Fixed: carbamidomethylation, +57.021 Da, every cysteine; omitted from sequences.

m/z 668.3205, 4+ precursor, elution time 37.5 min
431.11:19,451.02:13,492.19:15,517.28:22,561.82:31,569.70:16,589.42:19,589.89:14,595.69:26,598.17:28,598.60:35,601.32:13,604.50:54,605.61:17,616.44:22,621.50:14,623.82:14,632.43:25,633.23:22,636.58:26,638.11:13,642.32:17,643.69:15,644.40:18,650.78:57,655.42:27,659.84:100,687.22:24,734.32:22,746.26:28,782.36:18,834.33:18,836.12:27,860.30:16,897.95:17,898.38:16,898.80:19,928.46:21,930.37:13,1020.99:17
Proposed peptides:
- EGHKGSM(ox)ASVAFHLNTQLNN(deam)GESPK [0.80]
- something else [0.20]
Precursor neutral mass: 2669.253 Da
What each peak is:
431.11:19 ?,451.02:13 ?,492.19:15 ?,517.28:22 y5,561.82:31 ?,569.70:16 ?,589.42:19 ?,589.89:14 ?,595.69:26 ?,598.17:28 ?,598.60:35 ?,601.32:13 ?,604.50:54 ?,605.61:17 ?,616.44:22 ?,621.50:14 ?,623.82:14 ?,632.43:25 y6,633.23:22 ?,636.58:26 ?,638.11:13 ?,642.32:17 ?,643.69:15 ?,644.40:18 ?,650.78:57 ?,655.42:27 ?,659.84:100 ?,687.22:24 ?,734.32:22 ?,746.26:28 y7,782.36:18 ?,834.33:18 ?,836.12:27 y15^2,860.30:16 ?,897.95:17 ?,898.38:16 ?,898.80:19 ?,928.46:21 ?,930.37:13 ?,1020.99:17 ?

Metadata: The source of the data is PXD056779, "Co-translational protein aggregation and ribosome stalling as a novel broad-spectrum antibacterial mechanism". Biological source: Escherichia coli. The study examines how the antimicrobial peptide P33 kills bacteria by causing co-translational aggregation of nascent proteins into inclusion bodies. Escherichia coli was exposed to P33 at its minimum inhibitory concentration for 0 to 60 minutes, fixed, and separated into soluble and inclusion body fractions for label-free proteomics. Experimental condition: material: cells. Enzyme: trypsin. Run on LTQ Orbitrap Elite. Low-resolution MS/MS; allow 0.5 m/z on fragment masses.